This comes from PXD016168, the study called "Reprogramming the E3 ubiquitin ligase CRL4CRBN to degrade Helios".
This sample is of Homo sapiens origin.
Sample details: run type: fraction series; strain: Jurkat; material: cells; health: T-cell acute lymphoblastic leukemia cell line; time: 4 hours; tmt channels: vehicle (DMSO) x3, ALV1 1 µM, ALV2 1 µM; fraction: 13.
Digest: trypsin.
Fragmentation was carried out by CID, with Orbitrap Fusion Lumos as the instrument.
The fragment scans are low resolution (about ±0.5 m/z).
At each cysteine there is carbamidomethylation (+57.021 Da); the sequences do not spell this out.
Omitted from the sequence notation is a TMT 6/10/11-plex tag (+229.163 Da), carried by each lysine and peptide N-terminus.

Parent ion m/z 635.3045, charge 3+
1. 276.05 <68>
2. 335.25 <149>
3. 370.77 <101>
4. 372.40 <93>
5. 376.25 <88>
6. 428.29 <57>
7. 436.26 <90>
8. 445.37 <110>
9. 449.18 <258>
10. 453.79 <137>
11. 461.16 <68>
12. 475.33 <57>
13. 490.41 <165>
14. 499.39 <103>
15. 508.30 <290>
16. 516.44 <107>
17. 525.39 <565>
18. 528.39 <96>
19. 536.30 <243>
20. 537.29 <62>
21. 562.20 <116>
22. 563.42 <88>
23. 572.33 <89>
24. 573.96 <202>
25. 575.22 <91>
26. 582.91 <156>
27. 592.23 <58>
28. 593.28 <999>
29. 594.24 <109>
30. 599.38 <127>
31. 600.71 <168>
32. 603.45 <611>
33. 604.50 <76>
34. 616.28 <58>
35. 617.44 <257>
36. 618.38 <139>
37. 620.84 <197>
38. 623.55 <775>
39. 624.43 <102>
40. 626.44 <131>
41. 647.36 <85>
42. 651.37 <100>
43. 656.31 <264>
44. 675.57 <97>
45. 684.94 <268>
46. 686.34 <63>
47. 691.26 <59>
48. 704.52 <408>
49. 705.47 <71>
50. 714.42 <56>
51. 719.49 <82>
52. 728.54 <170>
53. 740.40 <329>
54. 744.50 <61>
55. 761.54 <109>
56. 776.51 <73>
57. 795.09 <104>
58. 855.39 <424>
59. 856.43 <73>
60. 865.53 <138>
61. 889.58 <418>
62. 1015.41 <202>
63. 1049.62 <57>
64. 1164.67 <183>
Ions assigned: 335.25 [y2], 449.18 [y3], 536.30 [y4], 593.28 [y5], 740.40 [y6], 370.77 [y6^2+], 855.39 [y7], 428.29 [y7^2+], 1015.41 [y8], 508.30 [y8^2+], 572.33 [y9^2+], 600.71 [y10^2+], 651.37 [y11^2+], 490.41 [b2], 603.45 [b3], 704.52 [b4], 761.54 [b5], 889.58 [b6], 1049.62 [b7], 525.39 [b7^2+], 1164.67 [b8], 582.91 [b8^2+], 656.31 [b9^2+], 684.94 [b10^2+], 728.54 [b11^2+], 865.53 [b13^2+], 499.39 [y8-H2O^2+], 744.50 [b5-NH3], 516.44 [b7-H2O^2+], 573.96 [b8-H2O^2+], 647.36 [b9-H2O^2+], 719.49 [b11-H2O^2+], 776.51 [b12-H2O^2+], 537.29 [y4 isotope], 594.24 [y5 isotope], 604.50 [b3 isotope], 705.47 [b4 isotope]
Assignment: FLLTGQCDFGSNCR, probability 99%
Modifications: only the fixed ones
Theoretical neutral mass: 1902.8919 Da
Precursor mass error: -0.1 ppm
Matched intensity: 70%
Bond coverage: 12 of 13
Precursor neutral mass: 1902.892 Da
Stretches of unproven order: F1-L2